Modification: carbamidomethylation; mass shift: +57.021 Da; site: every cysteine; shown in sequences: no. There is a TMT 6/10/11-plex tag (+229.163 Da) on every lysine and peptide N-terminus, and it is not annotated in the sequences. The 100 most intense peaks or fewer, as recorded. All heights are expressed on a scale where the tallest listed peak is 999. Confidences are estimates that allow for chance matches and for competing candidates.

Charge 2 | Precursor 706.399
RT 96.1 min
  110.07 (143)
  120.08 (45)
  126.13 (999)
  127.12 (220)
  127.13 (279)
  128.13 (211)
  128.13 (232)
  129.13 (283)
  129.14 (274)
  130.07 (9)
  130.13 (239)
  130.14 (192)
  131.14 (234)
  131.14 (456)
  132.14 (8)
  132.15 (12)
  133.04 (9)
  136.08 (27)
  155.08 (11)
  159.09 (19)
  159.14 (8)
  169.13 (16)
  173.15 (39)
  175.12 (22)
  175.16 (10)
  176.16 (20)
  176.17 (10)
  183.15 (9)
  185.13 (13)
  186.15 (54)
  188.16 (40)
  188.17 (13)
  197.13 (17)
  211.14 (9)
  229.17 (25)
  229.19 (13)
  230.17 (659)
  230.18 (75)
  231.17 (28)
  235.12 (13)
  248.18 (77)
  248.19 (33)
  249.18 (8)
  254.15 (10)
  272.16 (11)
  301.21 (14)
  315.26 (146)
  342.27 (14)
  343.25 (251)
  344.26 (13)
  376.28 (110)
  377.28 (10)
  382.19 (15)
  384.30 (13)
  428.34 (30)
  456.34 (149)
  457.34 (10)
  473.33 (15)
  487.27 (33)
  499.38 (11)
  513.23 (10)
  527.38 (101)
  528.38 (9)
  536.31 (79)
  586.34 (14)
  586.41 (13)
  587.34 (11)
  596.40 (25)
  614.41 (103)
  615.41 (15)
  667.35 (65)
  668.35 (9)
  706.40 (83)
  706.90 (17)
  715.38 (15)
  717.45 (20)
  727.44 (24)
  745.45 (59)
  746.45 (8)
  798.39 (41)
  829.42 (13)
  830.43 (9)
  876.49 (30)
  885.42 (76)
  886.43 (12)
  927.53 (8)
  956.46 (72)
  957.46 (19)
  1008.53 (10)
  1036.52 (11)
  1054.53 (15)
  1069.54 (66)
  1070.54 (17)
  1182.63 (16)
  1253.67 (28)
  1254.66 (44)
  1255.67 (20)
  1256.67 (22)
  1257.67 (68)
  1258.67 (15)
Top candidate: LLASMMCK
Posterior probability: 0.99
Modifications: only the fixed ones
Molecular formula: C55[13C]8H112N12[15N]2O15S3
Bonds covered: 7 of 7
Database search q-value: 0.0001
Species: Homo sapiens
Order not fixed by the main ion series: none
Peaks accounted for: reporter ion (126.13); reporter ion (127.12); reporter ion (127.13); reporter ion (128.13); reporter ion (128.13); reporter ion (129.13); reporter ion (129.14); reporter ion (130.13); reporter ion (130.14); reporter ion (131.14); reporter ion (131.14); reporter ion 13C (132.14); reporter ion 13C (132.15); Imm-C(cam) (133.04); LA internal (185.13); cleaved tag (230.17); cleaved tag 13C (231.17); LAS-H2O internal (254.15); LAS internal (272.16); a1 (315.26); b1 (343.25); b1 13C (344.26); y1 (376.28); y1 13C (377.28); a2 (428.34); b2 (456.34); b2 13C (457.34); a3 (499.38); b3 (527.38); b3 13C (528.38); y2 (536.31); a4 (586.41); b4-H2O (596.40); b4 (614.41); b4 13C (615.41); y3 (667.35); y3 13C (668.35); prec++ (706.40); prec++ 13C (706.90); a5 (717.45); b5-H2O (727.44); b5 (745.45); b5 13C (746.45); y4 (798.39); b6 (876.49); y5 (885.42); y5 13C (886.43); y6 (956.46); y6 13C (957.46); a7 (1008.53); b7 (1036.52); y7 (1069.54); y7 13C (1070.54)

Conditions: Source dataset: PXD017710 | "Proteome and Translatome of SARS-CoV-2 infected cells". The sample analysed here came from Homo sapiens. Conditions of this sample: run type: fraction series; material: cells; fraction: 8. The peptides result from digestion with trypsin. Mass spectrometer Q Exactive HF, fragmentation HCD.